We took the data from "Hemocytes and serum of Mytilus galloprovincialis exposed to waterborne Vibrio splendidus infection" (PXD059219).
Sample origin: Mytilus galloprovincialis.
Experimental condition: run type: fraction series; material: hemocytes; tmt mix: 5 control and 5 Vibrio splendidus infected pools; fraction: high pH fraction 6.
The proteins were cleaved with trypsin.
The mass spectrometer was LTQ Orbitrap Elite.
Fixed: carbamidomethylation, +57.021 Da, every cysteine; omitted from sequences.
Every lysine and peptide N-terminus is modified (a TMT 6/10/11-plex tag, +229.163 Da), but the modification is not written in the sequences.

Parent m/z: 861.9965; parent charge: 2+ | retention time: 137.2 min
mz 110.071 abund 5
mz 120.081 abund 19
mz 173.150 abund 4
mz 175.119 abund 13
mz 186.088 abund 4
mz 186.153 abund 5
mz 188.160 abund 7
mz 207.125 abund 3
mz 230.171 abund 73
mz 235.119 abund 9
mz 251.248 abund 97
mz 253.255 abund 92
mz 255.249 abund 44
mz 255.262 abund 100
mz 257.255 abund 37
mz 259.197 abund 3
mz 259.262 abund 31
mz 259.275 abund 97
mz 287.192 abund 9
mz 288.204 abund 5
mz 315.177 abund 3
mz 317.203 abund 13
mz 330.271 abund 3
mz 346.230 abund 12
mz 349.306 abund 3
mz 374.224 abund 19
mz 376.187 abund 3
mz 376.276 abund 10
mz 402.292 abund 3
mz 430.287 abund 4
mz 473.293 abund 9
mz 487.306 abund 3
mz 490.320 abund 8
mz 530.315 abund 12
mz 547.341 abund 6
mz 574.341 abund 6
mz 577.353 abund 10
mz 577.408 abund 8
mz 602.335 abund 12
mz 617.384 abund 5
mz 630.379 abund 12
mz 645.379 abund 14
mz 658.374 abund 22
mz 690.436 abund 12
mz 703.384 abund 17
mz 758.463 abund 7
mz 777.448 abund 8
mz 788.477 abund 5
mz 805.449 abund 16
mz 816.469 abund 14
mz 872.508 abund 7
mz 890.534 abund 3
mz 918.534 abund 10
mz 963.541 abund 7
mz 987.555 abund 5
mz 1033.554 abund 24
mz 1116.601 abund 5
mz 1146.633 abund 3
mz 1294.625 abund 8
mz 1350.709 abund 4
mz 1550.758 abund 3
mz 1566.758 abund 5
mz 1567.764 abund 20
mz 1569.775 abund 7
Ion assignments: 376.276 = y(1) +K, 490.320 = y(2) +N, 577.353 = y(3) +S, 690.436 = y(4) +L, 287.192 = b(1) +G, 374.224 = b(2) +S, 473.293 = b(3) +V, 530.315 = b(4) +G, 658.374 = b(5) +Q, 805.449 = b(6) +F, 918.534 = b(7) +L, 1033.554 = b(8) +D, 1146.633 = b(9) +L, 259.197 = a(1), 346.230 = a(2), 630.379 = a(5), 777.448 = a(6), 890.534 = a(7), 120.081 = imm(F), 230.171 = tag ion
Putative IDs:
#1 GSVGQFLDLSNK (99%)
Mods: only the fixed ones; Chemical formula: C71[13C]8H129N17[15N]2O23; Calculated monoisotopic mass: 1721.9718 Da; Intensity explained: 28%; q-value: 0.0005; From protein: Adenylyl cyclase-associated protein (MGAL_10B048341, A0A8B6HDD1); Protein's organism: Mytilus galloprovincialis; Precursor neutral mass: 1721.978 Da
Probable co-eluting peptide: ISGDTIFVTAPHEATSGIIGVNR, 3+, precursor 862.14. Ions: 175.119 = y(1), 430.287 = b(2), 487.306 = b(3), 602.335 = b(4), 703.384 = b(5), 816.469 = b(6), 963.541 = b(7), 987.555 = y(10), 1116.601 = y(11), 1350.709 = y(13)